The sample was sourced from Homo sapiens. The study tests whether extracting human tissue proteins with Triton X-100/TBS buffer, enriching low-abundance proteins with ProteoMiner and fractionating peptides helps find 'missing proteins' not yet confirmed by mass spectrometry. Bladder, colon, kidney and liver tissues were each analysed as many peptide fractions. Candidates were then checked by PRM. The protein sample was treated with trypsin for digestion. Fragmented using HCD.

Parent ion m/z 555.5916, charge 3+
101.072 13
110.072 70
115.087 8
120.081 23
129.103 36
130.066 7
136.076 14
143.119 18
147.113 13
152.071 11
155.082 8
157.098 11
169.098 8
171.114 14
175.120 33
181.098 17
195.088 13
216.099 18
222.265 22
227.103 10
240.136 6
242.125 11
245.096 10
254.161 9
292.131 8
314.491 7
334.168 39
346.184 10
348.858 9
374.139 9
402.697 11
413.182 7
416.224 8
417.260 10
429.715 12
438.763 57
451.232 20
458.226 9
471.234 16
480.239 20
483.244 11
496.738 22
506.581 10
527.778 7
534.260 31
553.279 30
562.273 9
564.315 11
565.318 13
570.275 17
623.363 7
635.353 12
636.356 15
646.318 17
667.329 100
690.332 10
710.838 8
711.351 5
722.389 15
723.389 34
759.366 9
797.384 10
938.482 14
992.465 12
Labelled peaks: y1 at 175.12; y3 at 346.18; y4 at 483.24; y4^2 at 242.13; y5 at 570.28; y6 at 667.33; y6^2 at 334.17; y7^2 at 402.70; y9 at 992.47; y9^2 at 496.74; y10^2 at 553.28; y11^2 at 646.32; y12^2 at 710.84; y13^2 at 759.37; y13^3 at 506.58; b2 at 245.10; b3 at 374.14; b2-64 at 181.10; b7-64 at 797.38; precursor-64^3 at 534.26; int PEW at 413.18; immonium H at 110.07
Assignment: M(+15.99)PEWLSTHPSHGNR
Reliability: confident, 99%
Monoisotopic mass: 1663.7525 Da
Precursor mass error: +0.3 ppm
Bond coverage: 11 of 13
Protein match: Metalloendopeptidase OMA1, mitochondrial (OMA1, Q96E52)
Protein's organism: Homo sapiens